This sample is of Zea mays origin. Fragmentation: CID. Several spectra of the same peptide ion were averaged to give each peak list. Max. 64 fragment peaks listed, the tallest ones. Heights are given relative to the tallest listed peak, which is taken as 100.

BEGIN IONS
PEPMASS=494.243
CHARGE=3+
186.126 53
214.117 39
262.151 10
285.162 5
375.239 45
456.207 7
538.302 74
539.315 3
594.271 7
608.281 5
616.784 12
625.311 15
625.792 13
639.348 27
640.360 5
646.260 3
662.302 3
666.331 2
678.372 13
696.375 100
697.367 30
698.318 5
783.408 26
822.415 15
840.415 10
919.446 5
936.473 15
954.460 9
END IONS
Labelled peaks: 262.151 = y2; 375.239 = y3; 538.302 = y4; 639.348 = y5; 696.375 = y6; 783.408 = y7; 840.415 = y8; 954.460 = y9; 214.117 = b2; 285.162 = b3; 456.207 = b5; 698.318 = b8; 678.372 = y6-H2O; 822.415 = y8-H2O; 936.473 = y9-H2O; 625.311 = y13-H2O++; 625.792 = y13-NH3++; 186.126 = a2; 539.315 = y4 isotope; 640.360 = y5 isotope; 697.367 = y6 isotope
Candidate: NVANGANGSGTYISR
Probability: 0.99
Modified residues: none; Chemical formula: C60H97N21O23; Monoisotopic mass: 1479.7066 Da